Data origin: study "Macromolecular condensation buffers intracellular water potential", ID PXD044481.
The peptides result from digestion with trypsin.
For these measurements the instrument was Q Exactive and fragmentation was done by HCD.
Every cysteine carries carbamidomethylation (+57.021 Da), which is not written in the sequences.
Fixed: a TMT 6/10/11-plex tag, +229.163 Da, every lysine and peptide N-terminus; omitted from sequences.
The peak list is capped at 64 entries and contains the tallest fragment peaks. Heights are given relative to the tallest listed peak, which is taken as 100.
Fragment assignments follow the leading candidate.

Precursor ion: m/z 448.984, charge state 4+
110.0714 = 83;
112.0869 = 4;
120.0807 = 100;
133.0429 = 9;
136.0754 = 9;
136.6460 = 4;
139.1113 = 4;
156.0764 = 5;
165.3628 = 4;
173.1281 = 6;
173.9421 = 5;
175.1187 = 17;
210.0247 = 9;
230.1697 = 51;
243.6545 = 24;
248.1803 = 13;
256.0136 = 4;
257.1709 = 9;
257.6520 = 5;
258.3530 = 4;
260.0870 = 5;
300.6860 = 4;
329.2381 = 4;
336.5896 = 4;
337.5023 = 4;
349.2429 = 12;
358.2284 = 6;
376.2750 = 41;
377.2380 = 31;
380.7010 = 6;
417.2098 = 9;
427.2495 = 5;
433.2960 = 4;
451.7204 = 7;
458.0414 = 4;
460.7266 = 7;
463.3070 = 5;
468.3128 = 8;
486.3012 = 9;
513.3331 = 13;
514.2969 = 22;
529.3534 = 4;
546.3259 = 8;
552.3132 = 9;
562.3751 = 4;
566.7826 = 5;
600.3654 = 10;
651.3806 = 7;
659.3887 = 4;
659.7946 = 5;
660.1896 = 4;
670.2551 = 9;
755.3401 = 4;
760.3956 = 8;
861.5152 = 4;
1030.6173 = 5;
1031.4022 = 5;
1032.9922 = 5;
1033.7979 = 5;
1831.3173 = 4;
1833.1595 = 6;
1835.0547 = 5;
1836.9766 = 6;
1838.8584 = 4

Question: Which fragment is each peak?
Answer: y1 +K at 376.2750, y2 +H at 513.3331, y2(2+) at 257.1709, y3 +S at 600.3654, y3(2+) at 300.6860, y4 +C at 760.3956, y4(2+) at 380.7010, y8(2+) at 566.7826, b1 +F at 377.2380, b2 +H at 514.2969, b2(2+) at 257.6520, b5(2+) +FGD at 417.2098, b6(2+) +S at 460.7266, b6-H2O(2+) at 451.7204, a1 at 349.2429, a2 at 486.3012, int GDS at 260.0870, imm. H at 110.0714, imm. F at 120.0807, imm. C(cam) at 133.0429, whole tag at 230.1697

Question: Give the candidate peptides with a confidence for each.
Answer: FHFGDSLCSHK
Est. probability: 0.99

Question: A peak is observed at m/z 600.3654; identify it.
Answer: The signal at m/z 600.3654 corresponds to y3, namely the last 3 residues (SHK), charge 1+.

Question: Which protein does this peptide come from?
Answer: Mitochondrial-processing peptidase subunit beta (Pmpcb, Q9CXT8), residues 258 to 268.

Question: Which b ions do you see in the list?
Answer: b1, b2, b5 and b6.